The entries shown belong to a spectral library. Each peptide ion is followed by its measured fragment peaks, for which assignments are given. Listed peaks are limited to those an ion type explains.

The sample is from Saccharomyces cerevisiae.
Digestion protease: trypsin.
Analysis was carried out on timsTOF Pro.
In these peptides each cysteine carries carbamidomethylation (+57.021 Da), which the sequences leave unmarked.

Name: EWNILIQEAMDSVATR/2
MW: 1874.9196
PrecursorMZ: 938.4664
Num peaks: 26
228.132 68 internal NI
288.136 43 a2
316.129 60 b2
341.219 68 internal NIL
347.203 132 y3
412.162 214 b3-H2O
430.172 404 b3
446.273 73 y4
468.317 35 internal ILIQ
481.226 32 y9-H2O 2+
515.257 200 a4
525.240 179 b4-H2O
533.307 186 y5
543.255 767 b4
628.342 143 a5
648.330 174 y6
656.338 612 b5
769.421 493 b6
779.366 295 y7
850.409 225 y8
979.451 213 y9
1026.521 59 b8
1089.486 32 y10-H2O
1107.513 356 y10
1220.588 109 y11
1875.923 999 precursor
Conf.: firm, 99%

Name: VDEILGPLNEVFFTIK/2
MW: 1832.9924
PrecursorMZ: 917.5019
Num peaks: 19
215.103 136 b2
260.195 72 y2
344.145 804 b3
356.218 61 internal EIL
429.231 254 a4
457.227 999 b4
471.243 415 internal DEIL
508.309 294 y4
542.316 490 a5
570.313 839 b5
627.335 311 b6
632.842 45 y11 2+
689.393 53 y12 2+
745.934 213 y13 2+
908.499 63 precursor-H2O 2+
997.530 266 y8
1207.669 547 y10
1264.692 65 y11
1619.878 113 y14
Conf.: firm, 99%